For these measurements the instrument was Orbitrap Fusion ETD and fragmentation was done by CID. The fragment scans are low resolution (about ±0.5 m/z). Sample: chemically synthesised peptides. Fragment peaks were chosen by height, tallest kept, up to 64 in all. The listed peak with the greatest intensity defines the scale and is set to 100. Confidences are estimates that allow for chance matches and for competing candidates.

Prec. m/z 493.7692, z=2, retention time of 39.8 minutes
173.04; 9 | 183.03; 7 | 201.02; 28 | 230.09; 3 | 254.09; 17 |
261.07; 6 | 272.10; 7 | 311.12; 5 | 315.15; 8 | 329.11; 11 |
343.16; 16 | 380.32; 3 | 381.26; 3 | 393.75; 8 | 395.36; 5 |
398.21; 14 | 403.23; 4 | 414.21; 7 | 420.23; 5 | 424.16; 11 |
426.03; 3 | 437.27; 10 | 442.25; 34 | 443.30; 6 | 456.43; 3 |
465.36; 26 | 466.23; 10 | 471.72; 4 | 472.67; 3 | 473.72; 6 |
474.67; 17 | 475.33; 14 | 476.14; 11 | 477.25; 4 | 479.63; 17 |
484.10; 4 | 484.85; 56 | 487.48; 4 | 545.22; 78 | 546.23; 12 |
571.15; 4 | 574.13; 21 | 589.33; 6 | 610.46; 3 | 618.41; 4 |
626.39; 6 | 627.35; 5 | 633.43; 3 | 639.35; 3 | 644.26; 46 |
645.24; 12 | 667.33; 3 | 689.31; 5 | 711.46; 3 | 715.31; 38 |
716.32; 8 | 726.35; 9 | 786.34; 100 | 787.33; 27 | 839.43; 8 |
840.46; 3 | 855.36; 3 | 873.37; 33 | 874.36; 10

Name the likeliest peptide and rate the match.
ISAAVFHLE (0.99)

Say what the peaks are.
261.07 -> y2+, 398.21 -> y3+, 545.22 -> y4+, 644.26 -> y5+, 715.31 -> y6+, 786.34 -> y7+, 393.75 -> y7++, 873.37 -> y8+, 437.27 -> y8++, 201.02 -> b2+, 272.10 -> b3+, 343.16 -> b4+, 442.25 -> b5+, 589.33 -> b6+, 726.35 -> b7+, 839.43 -> b8+, 855.36 -> y8-H2O+, 183.03 -> b2-H2O+, 254.09 -> b3-H2O+, 424.16 -> b5-H2O+, 173.04 -> a2+, 315.15 -> a4+, 414.21 -> a5+, 484.85 -> precursor-H2O++, 443.30 -> b5+ isotope, 546.23 -> y4+ isotope, 645.24 -> y5+ isotope, 716.32 -> y6+ isotope, 787.33 -> y7+ isotope, 840.46 -> b8+ isotope, 874.36 -> y8+ isotope

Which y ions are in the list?
y2, y3, y4, y5, y6, y7 and y8.